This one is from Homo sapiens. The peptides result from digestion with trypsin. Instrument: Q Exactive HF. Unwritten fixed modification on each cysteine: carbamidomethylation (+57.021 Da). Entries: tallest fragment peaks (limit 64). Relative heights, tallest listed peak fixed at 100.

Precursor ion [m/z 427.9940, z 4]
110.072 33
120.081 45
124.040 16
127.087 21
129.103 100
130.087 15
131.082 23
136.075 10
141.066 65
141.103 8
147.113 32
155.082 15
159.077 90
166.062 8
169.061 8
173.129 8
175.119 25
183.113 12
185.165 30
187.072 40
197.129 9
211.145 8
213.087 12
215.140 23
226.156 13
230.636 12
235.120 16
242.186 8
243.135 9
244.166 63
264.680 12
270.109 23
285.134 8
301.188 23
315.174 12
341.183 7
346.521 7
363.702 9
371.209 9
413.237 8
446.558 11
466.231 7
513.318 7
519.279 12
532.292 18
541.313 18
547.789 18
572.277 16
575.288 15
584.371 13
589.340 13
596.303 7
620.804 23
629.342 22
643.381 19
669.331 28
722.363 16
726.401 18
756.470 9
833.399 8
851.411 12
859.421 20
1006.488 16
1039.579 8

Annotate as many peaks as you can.
147.113 → y1 +K
244.166 → y2 +P
301.188 → y3 +G
264.680 → y5(2+) +VK
643.381 → y6 +D
756.470 → y7 +L
1039.579 → y10 +GPE
243.135 → b2 +LE
129.103 → y1-H2O
130.087 → y1-NH3
226.156 → y2-H2O
215.140 → a2

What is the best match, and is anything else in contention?
1. LEGELKGPELDVKGPK (high)

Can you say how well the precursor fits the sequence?
Referenced to the computed m/z of 427.9925, the error is +3.6 ppm.